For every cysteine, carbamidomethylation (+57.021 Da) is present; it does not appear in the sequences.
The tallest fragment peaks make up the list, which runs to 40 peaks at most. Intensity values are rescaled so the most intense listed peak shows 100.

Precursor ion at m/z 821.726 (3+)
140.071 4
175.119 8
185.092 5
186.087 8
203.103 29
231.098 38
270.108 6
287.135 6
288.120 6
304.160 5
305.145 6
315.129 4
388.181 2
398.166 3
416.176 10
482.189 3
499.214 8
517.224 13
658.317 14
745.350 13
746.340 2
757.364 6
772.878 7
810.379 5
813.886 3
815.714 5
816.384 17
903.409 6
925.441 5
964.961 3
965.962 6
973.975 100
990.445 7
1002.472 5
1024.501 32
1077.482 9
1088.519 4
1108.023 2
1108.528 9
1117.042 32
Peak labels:
y1: 175.119
y2: 304.160
y5: 658.317
y6: 745.350
y7: 816.384
y8: 903.409
y9: 990.445
y10: 1077.482
y17 2+: 925.441
y18 2+: 973.975
y19 2+: 1024.501
y20 2+: 1088.519
y21 2+: 1117.042
b2: 231.098
b3: 288.120
b4: 416.176
b5: 517.224
y2-NH3: 287.135
y18-H2O 2+: 964.961
y21-H2O 2+: 1108.023
y21-NH3 2+: 1108.528
b3-H2O: 270.108
b4-H2O: 398.166
b5-H2O: 499.214
a2: 203.103
a4: 388.181
precursor-H2O 3+: 815.714
internal PS: 185.092
internal GQ: 186.087
internal EGQ: 315.129
Call: TEGQTPSSSRLELSSSASPQEER 99%
Calculated mass: 2462.1521 Da; Bonds covered: 13 of 22; Protein: Activating molecule in BECN1-regulated autophagy protein 1 (AMBRA1, Q9C0C7); Location: 622-644; Protein's organism: Homo sapiens; Neutral mass: 2462.156 Da; Residues whose order the peaks leave open: T1-E2, S7-L13, P19-E21

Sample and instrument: Species: Homo sapiens. Experimental condition: strain: HEK293T; medium: DMEM with 10% fetal calf serum and 2 mM glutamine; method: Q Exactive, HCD, label-free. The peptides result from digestion with trypsin. The method of fragmentation was HCD.